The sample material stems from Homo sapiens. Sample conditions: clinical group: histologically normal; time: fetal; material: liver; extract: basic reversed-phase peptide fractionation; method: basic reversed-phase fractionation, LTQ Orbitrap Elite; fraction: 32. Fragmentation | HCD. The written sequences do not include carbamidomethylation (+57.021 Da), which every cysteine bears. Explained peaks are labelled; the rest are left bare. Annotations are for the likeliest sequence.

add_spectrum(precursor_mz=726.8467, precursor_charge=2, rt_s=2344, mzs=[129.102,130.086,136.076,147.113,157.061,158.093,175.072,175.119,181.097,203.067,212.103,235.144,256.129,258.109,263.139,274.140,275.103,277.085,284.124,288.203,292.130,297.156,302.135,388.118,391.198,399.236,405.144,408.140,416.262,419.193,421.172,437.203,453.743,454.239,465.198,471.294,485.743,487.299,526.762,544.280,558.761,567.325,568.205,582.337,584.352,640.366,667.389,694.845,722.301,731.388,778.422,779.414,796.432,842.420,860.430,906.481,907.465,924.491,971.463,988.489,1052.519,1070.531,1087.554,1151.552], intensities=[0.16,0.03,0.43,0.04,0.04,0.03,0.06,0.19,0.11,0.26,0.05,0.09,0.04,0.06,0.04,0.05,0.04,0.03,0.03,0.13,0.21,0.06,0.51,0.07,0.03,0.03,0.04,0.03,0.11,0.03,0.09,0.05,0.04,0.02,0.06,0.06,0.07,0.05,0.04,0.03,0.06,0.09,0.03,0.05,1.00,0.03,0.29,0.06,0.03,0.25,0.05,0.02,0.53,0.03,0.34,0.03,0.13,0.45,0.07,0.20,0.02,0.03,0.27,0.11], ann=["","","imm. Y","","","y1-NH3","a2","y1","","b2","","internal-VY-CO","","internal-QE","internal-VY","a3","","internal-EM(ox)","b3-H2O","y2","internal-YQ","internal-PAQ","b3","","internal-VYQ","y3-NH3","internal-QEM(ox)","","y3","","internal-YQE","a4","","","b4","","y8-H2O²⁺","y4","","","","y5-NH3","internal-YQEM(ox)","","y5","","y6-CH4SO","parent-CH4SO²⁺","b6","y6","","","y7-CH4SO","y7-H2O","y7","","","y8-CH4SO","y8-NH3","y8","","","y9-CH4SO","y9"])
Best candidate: SDVYQEM(ox)PAQLR
Assignment confidence: 99%
PTMs: oxidation on M7 | Elemental formula: C61H97N17O22S | Precursor mass error: +5.1 ppm | Explained intensity: 84% | Backbone bonds with an ion: 10 of 11 | From protein: 2-oxoisovalerate dehydrogenase subunit alpha, mitochondrial (BCKDHA, P12694) | Location: 410-421 | Residues whose order the peaks leave open: S1-D2